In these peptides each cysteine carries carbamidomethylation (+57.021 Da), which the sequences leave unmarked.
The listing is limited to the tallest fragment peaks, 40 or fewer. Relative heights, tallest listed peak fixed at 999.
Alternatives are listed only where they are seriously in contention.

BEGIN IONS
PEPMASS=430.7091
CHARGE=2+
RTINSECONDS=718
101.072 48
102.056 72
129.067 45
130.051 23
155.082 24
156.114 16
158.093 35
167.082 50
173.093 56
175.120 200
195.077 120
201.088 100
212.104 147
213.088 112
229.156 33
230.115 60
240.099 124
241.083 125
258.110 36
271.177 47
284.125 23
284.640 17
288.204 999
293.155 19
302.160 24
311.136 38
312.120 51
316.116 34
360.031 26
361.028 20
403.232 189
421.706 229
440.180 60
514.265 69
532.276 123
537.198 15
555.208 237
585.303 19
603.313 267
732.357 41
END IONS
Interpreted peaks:
ion	m/z
y1 +R	175.120
y2 +I	288.204
y3 +D	403.232
y4 +E	532.276
y5 +A	603.313
y5^2	302.160
y6 +E	732.357
b2 +QE	258.110
y1-NH3	158.093
y2-NH3	271.177
y4-H2O	514.265
y5-H2O	585.303
y5-H2O^2	293.155
b2-H2O	240.099
b2-NH3	241.083
b3-H2O	311.136
b3-NH3	312.120
b4-H2O	440.180
b5-H2O	555.208
a1	101.072
a2	230.115
parent-H2O^2	421.706
internal EA-CO	173.093
internal EA	201.088
internal AED	316.116
imm E	102.056
Likeliest peptide: QEAEDIR, probability 99%
Molecular formula: C34H57N11O15 | Theoretical neutral mass: 859.4036 Da | Mass error: +0.1 ppm | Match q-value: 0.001 | Source protein: J domain-containing protein (AXG93_2189s1230, A0A176WQV3) | Location: 541-547 | Species: Marchantia polymorpha | Neutral mass: 859.404 Da | Order not fixed by the main ion series: none

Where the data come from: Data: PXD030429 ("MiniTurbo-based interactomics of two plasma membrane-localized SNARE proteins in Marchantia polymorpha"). Organism: Marchantia polymorpha. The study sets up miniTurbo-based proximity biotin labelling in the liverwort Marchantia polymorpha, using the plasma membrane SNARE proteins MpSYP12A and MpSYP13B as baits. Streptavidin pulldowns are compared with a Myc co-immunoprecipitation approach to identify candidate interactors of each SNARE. For digestion, trypsin was used. How were the spectra acquired? On Q Exactive, using HCD.